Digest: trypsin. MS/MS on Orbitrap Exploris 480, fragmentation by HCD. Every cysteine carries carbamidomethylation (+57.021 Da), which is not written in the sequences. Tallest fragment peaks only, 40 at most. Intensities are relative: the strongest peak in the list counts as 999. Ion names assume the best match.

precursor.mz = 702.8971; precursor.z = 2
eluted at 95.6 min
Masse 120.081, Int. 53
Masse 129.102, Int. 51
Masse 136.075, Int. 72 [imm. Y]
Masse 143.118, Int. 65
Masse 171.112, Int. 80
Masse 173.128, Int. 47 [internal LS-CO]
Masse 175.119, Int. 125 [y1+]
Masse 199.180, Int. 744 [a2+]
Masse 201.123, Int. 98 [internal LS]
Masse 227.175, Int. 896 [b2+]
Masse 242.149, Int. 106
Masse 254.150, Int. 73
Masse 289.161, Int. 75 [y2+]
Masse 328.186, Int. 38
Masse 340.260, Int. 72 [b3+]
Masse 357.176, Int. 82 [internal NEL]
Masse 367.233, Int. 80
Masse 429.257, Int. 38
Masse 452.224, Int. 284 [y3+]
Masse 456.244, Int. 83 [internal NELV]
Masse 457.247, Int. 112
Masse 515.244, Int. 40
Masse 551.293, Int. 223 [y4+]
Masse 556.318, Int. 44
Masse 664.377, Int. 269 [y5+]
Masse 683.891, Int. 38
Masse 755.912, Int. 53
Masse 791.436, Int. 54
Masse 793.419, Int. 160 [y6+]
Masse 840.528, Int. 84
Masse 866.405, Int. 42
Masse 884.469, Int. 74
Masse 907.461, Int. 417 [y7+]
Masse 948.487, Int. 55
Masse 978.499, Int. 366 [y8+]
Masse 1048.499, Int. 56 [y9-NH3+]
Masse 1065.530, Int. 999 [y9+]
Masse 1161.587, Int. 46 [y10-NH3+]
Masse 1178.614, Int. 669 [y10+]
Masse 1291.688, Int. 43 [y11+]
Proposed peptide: LLLSANELVYNR, 99%
Mods: none; Error: +1.7 ppm; Share of listed intensity explained: 83%; Backbone bonds with an ion: 11 of 11; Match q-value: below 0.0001; Observed mass: 1403.780 Da; Order not shown by the fragments: none